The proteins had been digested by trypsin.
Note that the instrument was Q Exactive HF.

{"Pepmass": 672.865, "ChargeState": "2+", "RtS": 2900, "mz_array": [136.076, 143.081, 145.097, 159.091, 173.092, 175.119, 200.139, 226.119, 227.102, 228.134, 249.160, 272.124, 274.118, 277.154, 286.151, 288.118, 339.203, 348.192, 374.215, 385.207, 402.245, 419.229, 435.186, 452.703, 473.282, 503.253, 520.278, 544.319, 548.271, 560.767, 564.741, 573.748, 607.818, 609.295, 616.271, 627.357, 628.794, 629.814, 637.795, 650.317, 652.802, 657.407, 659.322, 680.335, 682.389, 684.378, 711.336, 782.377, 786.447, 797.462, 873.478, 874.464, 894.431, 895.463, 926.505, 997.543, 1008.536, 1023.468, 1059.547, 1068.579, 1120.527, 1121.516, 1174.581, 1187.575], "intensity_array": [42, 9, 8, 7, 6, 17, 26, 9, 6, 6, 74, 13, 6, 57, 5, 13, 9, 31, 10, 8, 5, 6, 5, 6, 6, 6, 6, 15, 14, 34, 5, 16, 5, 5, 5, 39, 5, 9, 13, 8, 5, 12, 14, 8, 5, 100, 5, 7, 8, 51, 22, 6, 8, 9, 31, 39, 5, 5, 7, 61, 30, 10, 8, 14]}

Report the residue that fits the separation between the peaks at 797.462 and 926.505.
The interval measures 129.043 and matches glutamate (E), residue mass 129.043.

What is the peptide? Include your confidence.
YLAAELGPQNIR (confidence 0.99)

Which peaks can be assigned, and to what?
136.076 = Y immonium, 143.081 = internal-AA, 175.119 = y1, 200.139 = internal-NI-CO, 226.119 = internal-PQ, 228.134 = internal-NI, 249.160 = a2, 272.124 = internal-AAE, 277.154 = b2, 348.192 = b3, 385.207 = internal-LAAE, 402.245 = y3, 419.229 = b4, 520.278 = a5, 548.271 = b5, 627.357 = y5, 684.378 = y6, 797.462 = y7, 926.505 = y8, 997.543 = y9, 1068.579 = y10

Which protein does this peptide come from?
Enoyl-[acyl-carrier-protein] reductase [NADH] FabI (fabI, P73016), residues 174 to 185.

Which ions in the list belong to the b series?
b2, b3, b4 and b5.

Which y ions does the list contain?
y1, y3, y5, y6, y7, y8, y9 and y10.

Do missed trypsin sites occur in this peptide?
It has none.